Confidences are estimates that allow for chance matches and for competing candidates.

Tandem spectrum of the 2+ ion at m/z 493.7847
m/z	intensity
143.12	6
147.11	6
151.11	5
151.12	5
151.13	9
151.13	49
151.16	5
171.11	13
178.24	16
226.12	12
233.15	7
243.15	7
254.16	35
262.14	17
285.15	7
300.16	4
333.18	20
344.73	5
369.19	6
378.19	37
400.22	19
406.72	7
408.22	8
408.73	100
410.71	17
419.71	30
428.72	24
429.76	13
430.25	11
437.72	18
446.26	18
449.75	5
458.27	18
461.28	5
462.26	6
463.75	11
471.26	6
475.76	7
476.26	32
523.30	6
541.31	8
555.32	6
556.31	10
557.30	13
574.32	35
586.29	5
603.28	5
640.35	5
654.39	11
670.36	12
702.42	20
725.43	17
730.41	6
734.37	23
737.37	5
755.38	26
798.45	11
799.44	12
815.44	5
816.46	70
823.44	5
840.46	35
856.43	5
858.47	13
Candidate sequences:
1. AVNKQLADK, probability 99%
Elemental formula: C42H75N13O14 | Precursor error: -0.8 ppm | Matched intensity: 48% | Bond coverage: 8 of 8 | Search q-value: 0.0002 | Protein: Cytosolic iron-sulfur assembly component 2B (CIAO2B, Q9Y3D0) | Protein positions: 131-139 | Organism: Homo sapiens | Order not fixed by the main ion series: none
Labelled peaks:
ion	m/z
a2	143.12
y1	147.11
b2	171.11
int. NK	243.15
y2	262.14
b3	285.15
int. LAD	300.16
y3	333.18
y7-17(2+)	400.22
y7(2+)	408.73
y4	446.26
y8-17(2+)	449.75
y8(2+)	458.27
b5-18	523.30
b5	541.31
y5-18	556.31
y5-17	557.30
y5	574.32
b6	654.39
y6	702.42
b7	725.43
y7-18	798.45
y7	816.46
b8-17	823.44
b8	840.46
Another precursor seems to contribute: RPKGGSGDTL (2+, m/z 494.26): y2 233.15, b2 254.16, b7 640.35, y8 734.37, b8 755.38, b9 856.43

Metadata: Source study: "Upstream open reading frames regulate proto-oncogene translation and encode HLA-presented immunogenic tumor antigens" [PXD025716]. The biological source of the sample is Homo sapiens. Recorded for this sample: material: CD34-enriched hematopoietic progenitor cells from mobilized blood; clinical group: benign (no hematological malignancy); extract: HLA class I peptides (W6/32 immunoaffinity); method: nano-LC-MS/MS, Orbitrap Fusion Lumos, CID, positive. The samples were not digested with a protease. Fragmentation technique: CID.